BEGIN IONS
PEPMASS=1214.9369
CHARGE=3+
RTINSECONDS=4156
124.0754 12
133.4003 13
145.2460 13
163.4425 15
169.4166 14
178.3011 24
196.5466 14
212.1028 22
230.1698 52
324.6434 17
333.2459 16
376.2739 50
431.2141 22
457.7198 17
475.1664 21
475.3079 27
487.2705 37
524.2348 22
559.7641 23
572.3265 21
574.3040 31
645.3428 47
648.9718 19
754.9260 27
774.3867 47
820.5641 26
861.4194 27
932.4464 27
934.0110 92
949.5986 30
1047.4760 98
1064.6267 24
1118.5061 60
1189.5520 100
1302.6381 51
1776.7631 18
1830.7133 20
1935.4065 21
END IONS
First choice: (+229.16)-GAESAESADAAIMNNDPNFTETIDESK(+229.16)K(+229.16) (0.99)
Modified residues: a TMT 6/10/11-plex tag on the N-terminus, a TMT 6/10/11-plex tag on K27 and a TMT 6/10/11-plex tag on K28 | Molecular formula: C145[13C]12H251N36[15N]3O57S | Monoisotopic mass: 3641.7975 Da | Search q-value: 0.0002 | Precursor neutral mass: 3641.789 Da | Order not fixed by the main ion series: G1-E3, M13-D16, P17-F19, T20-I23, S26-K27
Assignments: int PN (212.10) | intact tag (230.17) | y1 (376.27) | y4^2 (475.31) | b3 (487.27) | b4 (574.30) | b5 (645.34) | y9^2 (754.93) | b6 (774.39) | y3 (820.56) | b7 (861.42) | b8 (932.45) | y12^2 (934.01) | y4 (949.60) | b9 (1047.48) | y5 (1064.63) | b10 (1118.51) | b11 (1189.55) | b12 (1302.64) | b16 (1776.76)

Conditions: The study's record names Homo sapiens and Mus musculus. The study identifies ubiquitination substrates of the E3 ligase TRIM2 with ubiquitin-specific proximity labelling and TMT proteomics in transfected HEK293-T cells, maps TMEM106B ubiquitination sites and interactors, and profiles the full proteome of wild type versus TRIM2/TRIM3 double knockout mouse stem cell-derived neurons. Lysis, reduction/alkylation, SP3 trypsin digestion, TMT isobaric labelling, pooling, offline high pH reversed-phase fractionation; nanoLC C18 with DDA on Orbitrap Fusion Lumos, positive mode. Conditions of this sample: method: TMT isobaric labelling, high pH reversed-phase fractionation, nanoLC-MS/MS DDA; fraction: fraction 7. Proteins were digested with trypsin. How were the ions fragmented? By HCD.